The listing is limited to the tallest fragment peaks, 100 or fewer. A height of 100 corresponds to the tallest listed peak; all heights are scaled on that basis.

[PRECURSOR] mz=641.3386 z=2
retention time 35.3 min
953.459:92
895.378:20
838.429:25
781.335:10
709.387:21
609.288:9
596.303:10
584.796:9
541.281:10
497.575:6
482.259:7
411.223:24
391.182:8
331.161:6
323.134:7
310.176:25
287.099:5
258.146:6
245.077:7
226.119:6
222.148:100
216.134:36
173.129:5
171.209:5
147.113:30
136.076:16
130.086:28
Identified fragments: y1 +K = 147.113, y2 +Y = 310.176, y3 +T = 411.223, y4 +A = 482.259, y5 +N = 596.303, y6 +I = 709.387, y7 +E = 838.429, y8 +D = 953.459, y9++ +K = 541.281, y10++ +S = 584.796, y1-NH3 = 130.086, a2 = 173.129, SK internal = 216.134, DE internal = 245.077, SKD internal = 331.161, immonium Y = 136.076
Proposed sequence: LSKDEINATYK
Confidence: almost certain, 99%
Not ruled out: none
PTMs: none
Elemental formula: C56H92N14O20
Mass error: +1.1 ppm
Explained intensity: 66%
Cleavages seen: 10 of 10
Protein: Sucrose-phosphate synthase (KK1_033491, A0A151RQZ6)
Location: 354-364
Observed mass: 1280.663 Da
Probable second peptide in the scan: GDNVNGDAFDEK (2+), giving b3 = 287.099, y3 = 391.182, y5 = 609.288, y7 = 781.335, y8 = 895.378

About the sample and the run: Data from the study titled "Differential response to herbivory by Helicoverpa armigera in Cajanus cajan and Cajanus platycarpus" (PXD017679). The sample was taken from Cajanus cajan. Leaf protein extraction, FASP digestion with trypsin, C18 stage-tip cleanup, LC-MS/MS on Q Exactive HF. Experimental condition: material: leaf. Digested with trypsin. Data acquired on Q Exactive HF.